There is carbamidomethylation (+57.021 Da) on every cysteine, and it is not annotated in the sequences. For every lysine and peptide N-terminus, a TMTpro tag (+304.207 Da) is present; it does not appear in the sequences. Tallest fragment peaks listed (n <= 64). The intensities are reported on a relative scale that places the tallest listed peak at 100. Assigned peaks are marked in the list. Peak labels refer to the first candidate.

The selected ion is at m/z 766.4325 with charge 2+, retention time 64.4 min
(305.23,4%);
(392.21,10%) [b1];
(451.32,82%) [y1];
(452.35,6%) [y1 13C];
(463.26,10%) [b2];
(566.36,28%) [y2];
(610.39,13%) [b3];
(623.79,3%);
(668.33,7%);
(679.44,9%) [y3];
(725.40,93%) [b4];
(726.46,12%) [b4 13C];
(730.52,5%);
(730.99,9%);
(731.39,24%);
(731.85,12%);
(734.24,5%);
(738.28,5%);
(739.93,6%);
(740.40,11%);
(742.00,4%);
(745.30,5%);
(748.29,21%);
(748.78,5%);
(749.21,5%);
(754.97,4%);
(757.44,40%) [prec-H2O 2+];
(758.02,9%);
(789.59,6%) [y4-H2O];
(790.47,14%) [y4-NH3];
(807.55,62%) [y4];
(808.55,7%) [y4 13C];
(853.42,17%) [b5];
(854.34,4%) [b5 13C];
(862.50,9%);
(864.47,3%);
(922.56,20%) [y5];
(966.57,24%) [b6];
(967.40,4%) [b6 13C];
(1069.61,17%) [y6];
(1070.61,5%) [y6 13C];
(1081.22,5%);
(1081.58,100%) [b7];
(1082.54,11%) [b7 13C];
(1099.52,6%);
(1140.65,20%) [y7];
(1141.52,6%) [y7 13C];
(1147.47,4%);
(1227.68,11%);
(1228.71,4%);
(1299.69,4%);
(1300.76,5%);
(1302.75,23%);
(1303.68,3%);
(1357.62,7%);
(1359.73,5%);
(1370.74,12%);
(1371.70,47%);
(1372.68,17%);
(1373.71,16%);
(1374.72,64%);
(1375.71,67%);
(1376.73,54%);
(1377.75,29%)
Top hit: SAFDQIDK
P(correct): 0.99
Modified residues: only the fixed ones
Calculated mass: 1530.8539 Da
Explained intensity: 54%
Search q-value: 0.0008
Peptide ends: one end was not made by the enzyme
Order taken from the database: none

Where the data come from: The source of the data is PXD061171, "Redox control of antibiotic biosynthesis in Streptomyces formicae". Species sampled: Streptomyces formicae. The sample: material: whole-cell biomass; medium: SFM agar; time: 5 days growth. The digestion used trypsin. Instrument: Orbitrap Eclipse; fragmentation: CID. Fragment masses are of low resolution, good to about 0.5 m/z.